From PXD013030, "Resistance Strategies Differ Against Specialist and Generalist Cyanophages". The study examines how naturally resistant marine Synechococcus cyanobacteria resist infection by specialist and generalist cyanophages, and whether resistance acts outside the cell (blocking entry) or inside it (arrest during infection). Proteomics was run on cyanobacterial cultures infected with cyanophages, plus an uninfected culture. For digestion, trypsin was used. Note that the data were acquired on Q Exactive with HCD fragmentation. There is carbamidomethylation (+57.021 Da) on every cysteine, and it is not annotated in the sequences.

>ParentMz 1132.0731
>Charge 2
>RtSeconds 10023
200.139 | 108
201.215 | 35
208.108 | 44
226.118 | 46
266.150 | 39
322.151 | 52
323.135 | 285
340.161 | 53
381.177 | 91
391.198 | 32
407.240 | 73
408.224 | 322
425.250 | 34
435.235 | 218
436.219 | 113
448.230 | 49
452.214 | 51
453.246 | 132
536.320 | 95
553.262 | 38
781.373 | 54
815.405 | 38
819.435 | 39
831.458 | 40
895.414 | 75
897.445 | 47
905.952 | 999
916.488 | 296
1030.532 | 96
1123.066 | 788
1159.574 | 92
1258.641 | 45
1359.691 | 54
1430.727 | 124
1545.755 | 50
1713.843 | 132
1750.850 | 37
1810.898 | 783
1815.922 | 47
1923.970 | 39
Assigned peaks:
- 536.320: y4
- 819.435: y7
- 916.488: y8
- 1030.532: y9
- 1159.574: y10
- 1258.641: y11
- 1359.691: y12
- 1430.727: y13
- 1545.755: y14
- 1713.843: y16
- 1810.898: y17
- 905.952: y17^2
- 1923.970: y18
- 226.118: b2
- 340.161: b3
- 453.246: b4
- 897.445: y17-NH3^2
- 208.108: b2-H2O
- 322.151: b3-H2O
- 323.135: b3-NH3
- 435.235: b4-H2O
- 436.219: b4-NH3
- 815.405: b8-H2O
- 425.250: a4
- 1123.066: precursor-H2O^2
- 266.150: int(PPA)
- 381.177: int(PPAD)
- 452.214: int(PPADA)
- 553.262: int(PPADAT)
Likeliest peptide: QPNIPPADATVENPPADLFTR - confident, 99%
Modifications: none
Formula: C100H155N27O33
Monoisotopic mass: 2262.1281 Da
Precursor mass error: +1.6 ppm
Matched intensity: 85%
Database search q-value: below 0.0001
Measured neutral mass: 2262.132 Da
Residues whose order the peaks leave open: Q1-P2, P6-A7, P15-D17, L18-R21